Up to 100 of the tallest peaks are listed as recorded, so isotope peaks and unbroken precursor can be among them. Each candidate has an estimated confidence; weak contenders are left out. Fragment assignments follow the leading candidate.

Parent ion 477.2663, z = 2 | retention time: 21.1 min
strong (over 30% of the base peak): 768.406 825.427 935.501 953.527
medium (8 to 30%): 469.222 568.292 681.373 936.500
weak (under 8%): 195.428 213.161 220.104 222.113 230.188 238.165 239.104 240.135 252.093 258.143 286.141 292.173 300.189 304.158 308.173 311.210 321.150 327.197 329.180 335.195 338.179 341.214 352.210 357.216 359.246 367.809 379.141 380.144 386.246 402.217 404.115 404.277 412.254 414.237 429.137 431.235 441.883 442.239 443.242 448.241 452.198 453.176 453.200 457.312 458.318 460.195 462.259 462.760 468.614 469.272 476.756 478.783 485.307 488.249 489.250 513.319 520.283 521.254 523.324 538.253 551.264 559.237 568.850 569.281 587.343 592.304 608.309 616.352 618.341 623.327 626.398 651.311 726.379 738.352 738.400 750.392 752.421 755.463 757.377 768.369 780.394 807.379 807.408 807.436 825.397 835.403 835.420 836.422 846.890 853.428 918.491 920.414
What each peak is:
338.18,y2
469.22,y3
568.29,y4
681.37,y5
768.41,y6
825.43,y7
485.31,b5
616.35,b6
452.20,y3-NH3
551.26,y4-NH3
750.39,y6-H2O
807.41,y7-H2O
457.31,a5
953.53,prec
213.16,int LV
240.14,int GSL-H2O
258.14,int GSL
300.19,int SLV
431.24,int SLVM
Assignment: KGSLVMYR
Confidence: 99%
Mods: none
Elemental formula: C42H72N12O11S
Mass error: +1.7 ppm
Explained intensity: 62%
Backbone bonds with an ion: 6 of 7
From protein: Aminopeptidase N (CCNA_03680, A0A0H3CCT8)
Measured neutral mass: 952.518 Da
Residues whose order the peaks leave open: Y7-R8

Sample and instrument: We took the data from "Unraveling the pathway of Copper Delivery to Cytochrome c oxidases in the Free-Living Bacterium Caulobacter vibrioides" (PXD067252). Source organism: Caulobacter vibrioides NA1000. Experimental condition: strain: NA1000; material: whole cells. The peptides result from digestion with trypsin. Instrument used: timsTOF Pro.